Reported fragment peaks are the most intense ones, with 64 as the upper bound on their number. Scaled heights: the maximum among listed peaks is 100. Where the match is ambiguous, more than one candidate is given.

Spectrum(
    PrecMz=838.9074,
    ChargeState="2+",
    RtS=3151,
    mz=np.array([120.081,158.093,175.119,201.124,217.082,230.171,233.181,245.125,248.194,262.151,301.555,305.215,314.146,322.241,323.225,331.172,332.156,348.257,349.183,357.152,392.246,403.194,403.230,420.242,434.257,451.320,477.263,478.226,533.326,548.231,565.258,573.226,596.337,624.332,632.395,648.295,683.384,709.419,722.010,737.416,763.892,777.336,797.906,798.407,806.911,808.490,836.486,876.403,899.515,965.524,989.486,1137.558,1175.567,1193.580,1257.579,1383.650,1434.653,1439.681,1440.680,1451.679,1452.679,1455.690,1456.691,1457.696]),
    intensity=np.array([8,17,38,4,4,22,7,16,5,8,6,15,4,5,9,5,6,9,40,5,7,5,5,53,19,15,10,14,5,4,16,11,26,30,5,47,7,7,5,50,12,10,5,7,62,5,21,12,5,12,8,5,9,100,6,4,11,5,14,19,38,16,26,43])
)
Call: [+304.2071]-DGFLVEM[+15.9949]SESSR
Match probability: 99%
Competing matches: none found
Mods: a TMTpro tag on the N-terminus and oxidation on M7
Monoisotopic mass: 1675.8048 Da
Precursor mass error: -2.7 ppm
Backbone bonds with an ion: 11 of 11
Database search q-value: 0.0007
Source protein: Active breakpoint cluster region-related protein (Abr, A0A0G2JTR4)
Residues: 305-316
Species: Rattus norvegicus
Peak assignments:
ion	m/z
y11-CH4SO	1193.58
prec-CH4SO^2	806.91
b1	420.24
b4	737.42
y6-CH4SO	648.30
y3	349.18
y1	175.12
b3	624.33
a3	596.34
b5	836.49
y1-NH3	158.09
y2-NH3	245.13
y5	565.26
tag ion	305.22
y4	478.23
b6	965.52
y8-CH4SO	876.40
b2	477.26
y7-CH4SO	777.34
immonium F	120.08
y9-CH4SO	989.49
y2	262.15
a1	392.25
a4	709.42
y11	1257.58
y3-NH3	332.16
a5	808.49
y3-H2O	331.17
y5-NH3	548.23

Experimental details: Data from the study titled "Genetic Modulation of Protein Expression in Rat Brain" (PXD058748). Species: Rattus norvegicus. Experimental condition: material: whole brain. Enzyme: trypsin. Spectra were recorded on Orbitrap Fusion using HCD fragmentation.